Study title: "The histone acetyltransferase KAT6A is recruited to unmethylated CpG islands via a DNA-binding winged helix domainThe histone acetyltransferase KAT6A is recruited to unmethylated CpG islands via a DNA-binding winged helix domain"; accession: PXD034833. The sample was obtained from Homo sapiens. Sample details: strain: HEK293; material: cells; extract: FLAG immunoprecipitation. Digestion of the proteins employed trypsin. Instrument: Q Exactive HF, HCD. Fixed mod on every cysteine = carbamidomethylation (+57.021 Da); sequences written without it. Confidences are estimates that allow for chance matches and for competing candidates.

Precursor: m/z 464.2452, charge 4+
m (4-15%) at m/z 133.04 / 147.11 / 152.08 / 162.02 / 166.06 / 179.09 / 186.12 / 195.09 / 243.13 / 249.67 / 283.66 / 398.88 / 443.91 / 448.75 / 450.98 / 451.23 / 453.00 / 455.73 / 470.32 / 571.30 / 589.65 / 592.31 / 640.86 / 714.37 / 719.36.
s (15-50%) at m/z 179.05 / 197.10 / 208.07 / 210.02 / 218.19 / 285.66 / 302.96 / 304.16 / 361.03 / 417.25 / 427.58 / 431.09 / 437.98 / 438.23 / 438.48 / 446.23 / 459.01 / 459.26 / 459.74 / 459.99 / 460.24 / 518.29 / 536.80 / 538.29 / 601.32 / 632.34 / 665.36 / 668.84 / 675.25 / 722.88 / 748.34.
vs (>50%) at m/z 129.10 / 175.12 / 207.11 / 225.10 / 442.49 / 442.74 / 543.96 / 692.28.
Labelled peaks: 175.12 -> y1+ | 304.16 -> y2+ | 417.25 -> y3+ | 518.29 -> y4+ | 632.34 -> y5+ | 536.80 -> y9++ | 601.32 -> y10++ | 665.36 -> y11++ | 443.91 -> y11+++ | 722.88 -> y12++ | 543.96 -> y14+++ | 589.65 -> y15+++ | 442.49 -> y15++++ | 225.10 -> b2+ | 668.84 -> b12++ | 446.23 -> b12+++ | 719.36 -> b13++ | 592.31 -> y10-H2O++ | 714.37 -> y12-NH3++ | 197.10 -> a2+ | 459.74 -> precursor-H2O++++ | 459.99 -> precursor-NH3++++ | 442.74 -> y15++++ isotope | 460.24 -> precursor-NH3++++ isotope
Putative peptide: SHGKDKENRGINTLER (confidence 99%)
Mods: none; Monoisotopic mass: 1852.9504 Da; Precursor error: +0.7 ppm; Intensity explained: 47%; Bond coverage: 11 of 15; From protein: Kinesin-like protein KIF11 (KIF11, P52732); Protein positions: 1017-1032; Species: Homo sapiens; Precursor neutral mass: 1852.952 Da; Order taken from the database: G3-K4, N8-I11